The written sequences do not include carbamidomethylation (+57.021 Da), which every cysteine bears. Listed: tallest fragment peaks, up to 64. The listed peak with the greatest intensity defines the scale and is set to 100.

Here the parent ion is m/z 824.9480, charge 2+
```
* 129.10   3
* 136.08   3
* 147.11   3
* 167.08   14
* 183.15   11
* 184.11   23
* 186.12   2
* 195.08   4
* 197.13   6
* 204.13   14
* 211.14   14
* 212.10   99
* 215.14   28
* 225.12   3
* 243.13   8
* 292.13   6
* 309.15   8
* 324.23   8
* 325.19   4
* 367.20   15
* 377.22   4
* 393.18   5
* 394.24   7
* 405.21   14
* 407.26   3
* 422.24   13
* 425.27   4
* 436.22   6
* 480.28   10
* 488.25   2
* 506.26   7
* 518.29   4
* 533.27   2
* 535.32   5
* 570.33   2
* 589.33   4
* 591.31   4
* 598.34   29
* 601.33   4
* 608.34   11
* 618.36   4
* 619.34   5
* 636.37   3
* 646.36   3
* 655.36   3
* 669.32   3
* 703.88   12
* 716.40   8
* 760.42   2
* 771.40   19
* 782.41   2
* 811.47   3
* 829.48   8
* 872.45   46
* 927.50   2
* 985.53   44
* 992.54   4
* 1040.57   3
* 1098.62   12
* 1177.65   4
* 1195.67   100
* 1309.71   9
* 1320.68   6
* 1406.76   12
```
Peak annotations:
129.10	y_1-H2O
136.08	Y immonium
147.11	y_1
183.15	int(LP-CO)
184.11	int(PN-CO)
186.12	y_2-H2O
204.13	y_2
211.14	int(LP)
212.10	int(PN)
215.14	a_2
225.12	b_2-H2O
243.13	b_2
292.13	int(YQ)
309.15	int(PNP)
324.23	int(PLL)
325.19	int(LPN)
367.20	y_3
393.18	int(TYQ)
405.21	int(YQL)
422.24	int(LPNP)
425.27	int(PLLT)
436.22	b_4-H2O
480.28	y_4
506.26	int(LTYQ)
533.27	b_5-H2O
535.32	int(PNPLL)
589.33	y_10-H2O^2+
591.31	y_5-NH3
598.34	y_10^2+
608.34	y_5
636.37	int(PNPLLT)
646.36	b_6-H2O
655.36	y_11^2+
703.88	y_12^2+
716.40	int(PLLTYQ)
760.42	y_13^2+
771.40	y_6
872.45	y_7
985.53	y_8
1098.62	y_9
1177.65	y_10-H2O
1195.67	y_10
1309.71	y_11
1406.76	y_12
Match: ELPNPLLTYQLYGK - 99%
Modifications: none
Monoisotopic mass: 1647.8872 Da
Bonds covered: 13 of 13
Residues the ladder does not order: none

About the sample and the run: Experimental condition: run type: standard. Fragmentation = HCD. The sample consists of synthetic peptides.